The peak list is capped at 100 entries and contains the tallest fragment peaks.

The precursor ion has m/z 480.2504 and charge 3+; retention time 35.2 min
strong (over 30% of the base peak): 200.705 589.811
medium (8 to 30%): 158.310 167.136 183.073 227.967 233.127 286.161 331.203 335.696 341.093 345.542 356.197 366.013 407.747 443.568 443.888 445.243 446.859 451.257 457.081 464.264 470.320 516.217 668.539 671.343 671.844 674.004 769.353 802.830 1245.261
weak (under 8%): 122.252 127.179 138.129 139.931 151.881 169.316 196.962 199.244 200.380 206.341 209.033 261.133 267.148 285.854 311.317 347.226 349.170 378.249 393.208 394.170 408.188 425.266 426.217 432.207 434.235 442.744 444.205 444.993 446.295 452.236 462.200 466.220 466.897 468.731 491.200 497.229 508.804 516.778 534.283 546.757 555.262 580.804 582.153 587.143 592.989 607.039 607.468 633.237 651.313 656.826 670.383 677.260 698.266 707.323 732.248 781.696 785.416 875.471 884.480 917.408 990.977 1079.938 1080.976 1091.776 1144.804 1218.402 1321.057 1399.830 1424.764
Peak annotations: 233.127: a2; 335.696: y6^2; 347.226: y3; 393.208: y7^2; 408.188: b3; 434.235: y8-NH3^2; 442.744: y8^2; 446.295: y4; 497.229: b8^2; 546.757: b9^2; 555.262: b4; 580.804: y10-H2O^2; 589.811: y10^2; 670.383: y6; 671.343: y11^2; 671.844: y11^2+i; 769.353: b6; 785.416: y7; 884.480: y8
Hits:
  PYFFVDSHVISK (confident, 99%)
Formula: C70H99N15O18
Matched intensity: 22%
Bond coverage: 8 of 11
Precursor neutral mass: 1437.729 Da
Stretches of unproven order: S7-H8, I10-K12

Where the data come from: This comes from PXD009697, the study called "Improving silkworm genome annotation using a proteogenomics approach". Taxon: Bombyx mori. The protein sample was treated with trypsin for digestion. The mass spectrometer used for acquisition was LTQ Orbitrap.